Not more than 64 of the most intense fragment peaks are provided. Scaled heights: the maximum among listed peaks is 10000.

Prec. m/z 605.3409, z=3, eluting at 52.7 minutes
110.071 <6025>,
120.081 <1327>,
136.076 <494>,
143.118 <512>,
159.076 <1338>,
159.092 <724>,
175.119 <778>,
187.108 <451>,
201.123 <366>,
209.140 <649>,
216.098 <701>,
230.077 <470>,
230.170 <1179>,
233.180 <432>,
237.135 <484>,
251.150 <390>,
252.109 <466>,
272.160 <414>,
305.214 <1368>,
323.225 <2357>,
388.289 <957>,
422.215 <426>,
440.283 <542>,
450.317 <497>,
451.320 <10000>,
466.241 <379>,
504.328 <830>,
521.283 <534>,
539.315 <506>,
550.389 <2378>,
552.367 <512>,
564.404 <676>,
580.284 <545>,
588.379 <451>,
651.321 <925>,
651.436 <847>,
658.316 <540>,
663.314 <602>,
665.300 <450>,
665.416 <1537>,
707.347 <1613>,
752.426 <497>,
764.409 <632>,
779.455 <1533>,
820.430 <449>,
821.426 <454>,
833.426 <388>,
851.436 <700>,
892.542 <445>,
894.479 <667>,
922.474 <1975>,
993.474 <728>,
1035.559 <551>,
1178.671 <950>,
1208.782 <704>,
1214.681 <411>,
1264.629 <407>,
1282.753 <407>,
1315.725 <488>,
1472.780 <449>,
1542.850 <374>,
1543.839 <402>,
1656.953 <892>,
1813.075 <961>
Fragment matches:
y1 451.320
H immonium 110.071
y2 550.389
b9 922.474
y3 665.416
y4 779.455
tag ion 305.214
b2 159.076
int(SQ) 216.098
b8 851.436
a9 894.479
b10 1035.559
y7^2 539.315
int(ND) 230.077
int(HN) 252.109
y5 892.542
b3 272.160
y8 1214.681
b12 1264.629
int(LH) 251.150
b8-H2O 833.426
int(SQLH) 466.241
y11 1542.850
int(LS) 201.123
Best match: TGLSQLHNALNDVK[TMTpro]
Est. probability: 99%
Lower-ranked matches: none close
Elemental formula: C72[13C]7H133N21[15N]2O25; Monoisotopic mass: 1813.0019 Da; Mass error: -0.5 ppm; Share of listed intensity explained: 54%; Source protein: Exocyst complex component 3 (Exoc3, Q62825); Protein positions: 70-83; Species: Rattus norvegicus; Measured neutral mass: 1813.001 Da; Order not shown by the fragments: T1-G2, S4-L6

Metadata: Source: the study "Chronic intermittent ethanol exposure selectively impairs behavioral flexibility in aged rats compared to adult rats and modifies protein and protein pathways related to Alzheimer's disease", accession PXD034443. The sample derives from Rattus norvegicus. The sample: material: hippocampus; time: young adult (8 weeks old at start); tmt mix: ethanol gavage and water gavage rats; fraction: 23. Peptides were produced with trypsin as the protease. Instrument for these spectra: Q Exactive HF.